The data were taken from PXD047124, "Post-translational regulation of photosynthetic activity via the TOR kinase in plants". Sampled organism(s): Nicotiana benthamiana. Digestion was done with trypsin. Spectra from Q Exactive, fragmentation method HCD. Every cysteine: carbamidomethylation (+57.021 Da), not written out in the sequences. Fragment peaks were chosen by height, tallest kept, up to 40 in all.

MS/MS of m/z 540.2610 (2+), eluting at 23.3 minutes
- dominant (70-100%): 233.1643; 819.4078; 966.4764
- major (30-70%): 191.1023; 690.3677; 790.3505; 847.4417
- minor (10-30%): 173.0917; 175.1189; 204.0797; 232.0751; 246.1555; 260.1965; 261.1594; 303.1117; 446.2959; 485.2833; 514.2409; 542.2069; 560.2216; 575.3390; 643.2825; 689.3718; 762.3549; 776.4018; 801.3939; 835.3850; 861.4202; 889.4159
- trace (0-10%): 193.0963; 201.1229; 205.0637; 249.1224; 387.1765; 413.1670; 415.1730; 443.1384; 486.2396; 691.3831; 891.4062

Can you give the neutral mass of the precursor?
1078.507 Da. Working: subtract the proton mass 1.00728 from the m/z, then multiply by 2.

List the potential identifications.
GYGHVEFVTA - high

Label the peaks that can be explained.
173.0917 -> y2-H2O; 191.1023 -> y2; 193.0963 -> a2; 387.1765 -> a4; 415.1730 -> b4; 514.2409 -> b5; 643.2825 -> b6; 762.3549 -> a7; 790.3505 -> b7; 861.4202 -> a8; 889.4159 -> b8

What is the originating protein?
Nucleolin 1 isoform X1 (LOC104227888, A0A1U7WV45, Nicotiana sylvestris), residues 405 to 414; number of other genes with the same peptide: 3.

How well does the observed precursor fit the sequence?
The m/z should be 540.2615 in theory, so the error is -0.8 ppm.